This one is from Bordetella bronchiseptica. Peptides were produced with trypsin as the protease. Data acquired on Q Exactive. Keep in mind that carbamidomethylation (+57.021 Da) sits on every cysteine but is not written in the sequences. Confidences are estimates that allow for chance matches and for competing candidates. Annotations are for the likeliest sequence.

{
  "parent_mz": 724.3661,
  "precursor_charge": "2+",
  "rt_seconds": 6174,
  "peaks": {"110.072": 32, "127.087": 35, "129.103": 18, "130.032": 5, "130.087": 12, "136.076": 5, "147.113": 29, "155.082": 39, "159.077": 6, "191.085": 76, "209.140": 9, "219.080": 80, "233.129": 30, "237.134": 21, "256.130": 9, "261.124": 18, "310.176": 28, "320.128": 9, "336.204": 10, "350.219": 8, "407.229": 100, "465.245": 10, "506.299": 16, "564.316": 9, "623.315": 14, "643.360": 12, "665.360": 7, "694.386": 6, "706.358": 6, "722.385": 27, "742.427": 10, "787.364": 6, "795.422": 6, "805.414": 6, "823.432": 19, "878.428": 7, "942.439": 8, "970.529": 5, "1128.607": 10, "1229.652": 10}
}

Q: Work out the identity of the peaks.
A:
147.113  y1
310.176  y2
407.229  y3
506.299  y4
643.360  y5
742.427  y6
970.529  y8
1128.607  y10
1229.652  y11
219.080  b2
320.128  b3
942.439  b9
129.103  y1-18
130.087  y1-17
155.082  b2-64
256.130  b3-64
787.364  b8-18
191.085  a2
159.077  int TG
209.140  int VH-28
233.129  int PY-28
237.134  int VH
261.124  int PY
336.204  int VHV
350.219  int IVH
465.245  int DIVH
110.072  Imm-H
136.076  Imm-Y

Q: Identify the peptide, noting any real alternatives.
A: M[Oxidation]ATGTDIVHVPYK [confident]

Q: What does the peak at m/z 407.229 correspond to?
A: m/z 407.229 = y3; the last 3 residues (PYK), charge 1+.

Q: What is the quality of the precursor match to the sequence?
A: The m/z should be 724.3661 in theory, so the error is 0.0 ppm.

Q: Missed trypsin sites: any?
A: No missed sites.

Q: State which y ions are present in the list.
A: y1, y2, y3, y4, y5, y6, y8, y10 and y11.